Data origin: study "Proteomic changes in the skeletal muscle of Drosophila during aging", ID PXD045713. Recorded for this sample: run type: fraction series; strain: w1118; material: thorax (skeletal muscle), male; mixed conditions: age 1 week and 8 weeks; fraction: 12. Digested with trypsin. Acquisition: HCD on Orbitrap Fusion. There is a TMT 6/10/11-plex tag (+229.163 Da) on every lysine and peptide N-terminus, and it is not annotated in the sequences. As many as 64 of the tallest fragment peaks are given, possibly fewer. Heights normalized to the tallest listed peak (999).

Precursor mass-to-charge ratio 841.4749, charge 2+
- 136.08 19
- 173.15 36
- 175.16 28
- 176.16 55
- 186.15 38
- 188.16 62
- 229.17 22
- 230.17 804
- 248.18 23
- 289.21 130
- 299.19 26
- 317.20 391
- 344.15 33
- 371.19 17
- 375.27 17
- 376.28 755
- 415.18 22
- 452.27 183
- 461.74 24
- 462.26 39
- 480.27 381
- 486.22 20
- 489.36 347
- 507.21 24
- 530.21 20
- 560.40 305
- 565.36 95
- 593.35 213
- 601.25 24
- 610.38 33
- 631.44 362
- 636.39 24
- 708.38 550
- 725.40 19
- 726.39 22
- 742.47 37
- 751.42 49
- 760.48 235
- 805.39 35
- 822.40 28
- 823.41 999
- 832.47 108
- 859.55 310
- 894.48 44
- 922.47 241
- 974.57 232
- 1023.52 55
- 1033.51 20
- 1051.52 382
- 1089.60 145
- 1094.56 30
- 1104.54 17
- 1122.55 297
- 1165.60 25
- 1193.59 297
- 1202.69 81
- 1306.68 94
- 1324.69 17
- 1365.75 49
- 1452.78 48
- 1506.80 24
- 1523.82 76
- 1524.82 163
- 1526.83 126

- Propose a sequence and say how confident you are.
  - SYLDDVEAAIK (confidence 0.99)

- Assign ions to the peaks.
  immonium Y at 136.08, tag ion at 230.17, a1+ at 289.21, b1+ at 317.20, internal LDD at 344.15, internal VEAA at 371.19, y1+ at 376.28, internal DVEA at 415.18, a2+ at 452.27, b2-H2O+ at 462.26, b2+ at 480.27, y2+ at 489.36, internal YLDD at 507.21, y3+ at 560.40, a3+ at 565.36, b3+ at 593.35, y4+ at 631.44, b4+ at 708.38, y5-H2O+ at 742.47, y5+ at 760.48, b5-H2O+ at 805.39, b5+ at 823.41, parent-H2O++ at 832.47, y6+ at 859.55, a6+ at 894.48, b6+ at 922.47, y7+ at 974.57, a7+ at 1023.52, b7-H2O+ at 1033.51, b7+ at 1051.52, y8+ at 1089.60, a8+ at 1094.56, b8-H2O+ at 1104.54, b8+ at 1122.55, a9+ at 1165.60, b9+ at 1193.59, y9+ at 1202.69, b10+ at 1306.68, y10+ at 1365.75